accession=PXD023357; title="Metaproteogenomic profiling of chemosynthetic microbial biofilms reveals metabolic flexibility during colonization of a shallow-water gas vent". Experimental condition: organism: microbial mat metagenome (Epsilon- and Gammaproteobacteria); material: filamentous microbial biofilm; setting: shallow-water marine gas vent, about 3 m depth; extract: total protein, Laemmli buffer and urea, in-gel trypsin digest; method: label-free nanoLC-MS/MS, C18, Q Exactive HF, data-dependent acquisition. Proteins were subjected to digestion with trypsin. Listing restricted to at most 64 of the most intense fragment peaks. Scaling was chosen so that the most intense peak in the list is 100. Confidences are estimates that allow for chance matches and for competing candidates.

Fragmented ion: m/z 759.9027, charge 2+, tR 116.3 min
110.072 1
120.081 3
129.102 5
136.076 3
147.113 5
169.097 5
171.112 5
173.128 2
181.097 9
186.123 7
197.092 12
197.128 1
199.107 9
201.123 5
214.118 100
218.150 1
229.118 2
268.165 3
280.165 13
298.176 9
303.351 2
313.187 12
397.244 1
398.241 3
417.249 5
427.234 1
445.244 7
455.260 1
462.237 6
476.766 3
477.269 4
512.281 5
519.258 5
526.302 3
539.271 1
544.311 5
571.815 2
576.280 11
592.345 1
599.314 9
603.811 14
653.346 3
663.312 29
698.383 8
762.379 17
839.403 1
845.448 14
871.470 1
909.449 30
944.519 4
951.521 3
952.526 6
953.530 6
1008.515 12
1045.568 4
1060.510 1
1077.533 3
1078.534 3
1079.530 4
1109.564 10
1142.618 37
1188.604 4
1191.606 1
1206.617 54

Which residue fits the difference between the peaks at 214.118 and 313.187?
The observed gap, 99.069, agrees with the residue mass of valine (V), 99.068.

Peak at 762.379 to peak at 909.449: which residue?
The peaks are 147.070 apart, matching phenylalanine (F) with residue mass 147.068.

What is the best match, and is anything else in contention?
VNVPTVFVSGGPM(ox)AK [secure, 99%]

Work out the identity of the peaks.
y1 147.113; y2 218.150; y4 462.237; y5 519.258; y6 576.280; y7 663.312; y8 762.379; y9 909.449; y10 1008.515; y11 1109.564; y12 1206.617; y12^2+ 603.811; y13^2+ 653.346; b2 214.118; b3 313.187; y1-H2O 129.102; y2-NH3 201.123; y4-CH4SO 398.241; y5-CH4SO 455.260; y6-CH4SO 512.281; y7-CH4SO 599.314; y8-CH4SO 698.383; y9-CH4SO 845.448; y10-CH4SO 944.519; y11-CH4SO 1045.568; y12-CH4SO 1142.618; y12-H2O 1188.604; y12-CH4SO^2+ 571.815; b2-NH3 197.092; b6-H2O 592.345; a2 186.123; PT-CO internal 171.112; PT-H2O internal 181.097; VP internal 197.128; PT internal 199.107; VPT-H2O internal 280.165; VPT internal 298.176; VPTV internal 397.244; PTVF internal 445.244; PTVFV internal 544.311; immonium F 120.081